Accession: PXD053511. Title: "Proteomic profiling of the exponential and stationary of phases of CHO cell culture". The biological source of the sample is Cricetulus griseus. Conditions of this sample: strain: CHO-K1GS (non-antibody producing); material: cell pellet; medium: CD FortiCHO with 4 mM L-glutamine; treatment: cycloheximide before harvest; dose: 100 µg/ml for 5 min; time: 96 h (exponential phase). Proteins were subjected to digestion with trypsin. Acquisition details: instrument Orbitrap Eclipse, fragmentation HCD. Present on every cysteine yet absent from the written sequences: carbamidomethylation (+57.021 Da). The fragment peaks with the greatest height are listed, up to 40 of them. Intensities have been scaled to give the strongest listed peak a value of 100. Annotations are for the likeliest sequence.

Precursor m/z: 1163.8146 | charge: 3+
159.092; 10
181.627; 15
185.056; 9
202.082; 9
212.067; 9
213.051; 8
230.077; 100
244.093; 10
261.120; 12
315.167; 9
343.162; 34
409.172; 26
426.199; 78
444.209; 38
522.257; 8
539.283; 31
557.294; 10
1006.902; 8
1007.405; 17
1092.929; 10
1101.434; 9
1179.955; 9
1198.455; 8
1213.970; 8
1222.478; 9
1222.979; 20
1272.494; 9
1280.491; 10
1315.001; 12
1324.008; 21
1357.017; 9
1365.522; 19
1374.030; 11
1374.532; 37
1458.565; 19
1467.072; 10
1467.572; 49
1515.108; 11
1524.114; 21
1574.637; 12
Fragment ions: 261.120 y2, 1198.455 y10, 1006.902 y17(2+), 1092.929 y19(2+), 1222.478 y21(2+), 1374.030 y24(2+), 1467.072 y25(2+), 230.077 b2, 343.162 b3, 444.209 b4, 557.294 b5, 244.093 y2-NH3, 1213.970 y21-NH3(2+), 1315.001 y23-NH3(2+), 1365.522 y24-NH3(2+), 1458.565 y25-NH3(2+), 1515.108 y26-NH3(2+), 212.067 b2-H2O, 213.051 b2-NH3, 426.199 b4-H2O, 539.283 b5-H2O, 202.082 a2, 315.167 a3, 159.092 immonium W, 1007.405 y17(2+) iso1, 1222.979 y21(2+) iso1
ID: DNLTLWTSDMQGDGEEQNKEALQDVEDENQ and a calcium ion in place of two protons (+37.947 Da), position not fixed by the fragments [weak]
Precursor neutral mass: 3488.422 Da